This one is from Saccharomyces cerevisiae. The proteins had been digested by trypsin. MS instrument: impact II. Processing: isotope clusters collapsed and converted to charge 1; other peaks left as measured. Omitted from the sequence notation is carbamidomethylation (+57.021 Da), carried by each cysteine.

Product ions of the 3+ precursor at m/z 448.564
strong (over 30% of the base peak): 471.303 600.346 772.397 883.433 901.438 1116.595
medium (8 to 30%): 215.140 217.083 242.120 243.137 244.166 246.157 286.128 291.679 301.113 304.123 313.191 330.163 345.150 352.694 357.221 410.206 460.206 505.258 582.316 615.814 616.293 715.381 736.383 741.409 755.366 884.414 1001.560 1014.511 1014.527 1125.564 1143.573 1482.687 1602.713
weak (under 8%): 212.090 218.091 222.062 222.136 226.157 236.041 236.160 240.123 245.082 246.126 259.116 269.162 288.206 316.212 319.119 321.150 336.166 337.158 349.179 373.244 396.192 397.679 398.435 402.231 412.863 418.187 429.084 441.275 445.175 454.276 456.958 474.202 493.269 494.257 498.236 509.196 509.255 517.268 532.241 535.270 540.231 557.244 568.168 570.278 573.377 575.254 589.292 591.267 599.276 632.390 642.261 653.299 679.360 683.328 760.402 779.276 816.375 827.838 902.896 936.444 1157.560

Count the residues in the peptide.
The peptide has 12 residues.

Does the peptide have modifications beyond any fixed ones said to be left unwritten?
No modification to report.

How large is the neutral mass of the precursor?
In daltons, 1342.670, from (m/z − 1.00728) × 3.

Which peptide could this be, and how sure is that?
LSELEGDEPKAR
Certainty: very strong, 99%

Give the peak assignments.
246.16 y2
471.30 y4
236.16 y4^2
600.35 y5
715.38 y6
772.40 y7
901.44 y8
1014.53 y9
1143.57 y10
330.16 b3
357.22 y3-NH3
454.28 y4-NH3
349.18 y6-H2O^2
755.37 y7-NH3
883.43 y8-H2O
884.41 y8-NH3
1125.56 y10-H2O
215.14 int(EL-CO)
217.08 int(SE)
226.16 int(PK)
243.14 int(EL)

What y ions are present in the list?
y2, y4, y5, y6, y7, y8, y9 and y10.

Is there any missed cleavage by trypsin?
1, after K10.

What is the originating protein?
Small ribosomal subunit protein uS4m (NAM9, P27929), residues 388 to 399.